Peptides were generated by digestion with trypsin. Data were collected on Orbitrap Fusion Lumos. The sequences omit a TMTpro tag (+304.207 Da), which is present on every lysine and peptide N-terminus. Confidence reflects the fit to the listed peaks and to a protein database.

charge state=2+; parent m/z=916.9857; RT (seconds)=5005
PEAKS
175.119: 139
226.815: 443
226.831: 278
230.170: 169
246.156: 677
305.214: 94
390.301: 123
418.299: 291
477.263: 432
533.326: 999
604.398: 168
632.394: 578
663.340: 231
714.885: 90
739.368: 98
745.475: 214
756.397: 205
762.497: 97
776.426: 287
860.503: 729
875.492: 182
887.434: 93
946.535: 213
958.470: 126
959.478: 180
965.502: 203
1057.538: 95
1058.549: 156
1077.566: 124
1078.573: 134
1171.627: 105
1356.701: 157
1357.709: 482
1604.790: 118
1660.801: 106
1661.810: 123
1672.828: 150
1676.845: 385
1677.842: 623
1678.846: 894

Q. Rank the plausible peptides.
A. GDWLVAMPQGLDAR
Certainty: very high
Also possible: -

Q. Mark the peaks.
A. 175.12 [y(1)]; 246.16 [y(2)]; 305.21 [tag ion]; 477.26 [b(2)]; 663.34 [b(3)]; 739.37 [y(7)-NH3]; 756.40 [y(7)]; 776.43 [b(4)]; 875.49 [b(5)]; 887.43 [y(8)]; 946.54 [b(6)]; 958.47 [y(9)]; 1057.54 [y(10)]; 1077.57 [b(7)]; 1078.57 [b(7) isotope]; 1356.70 [y(12)]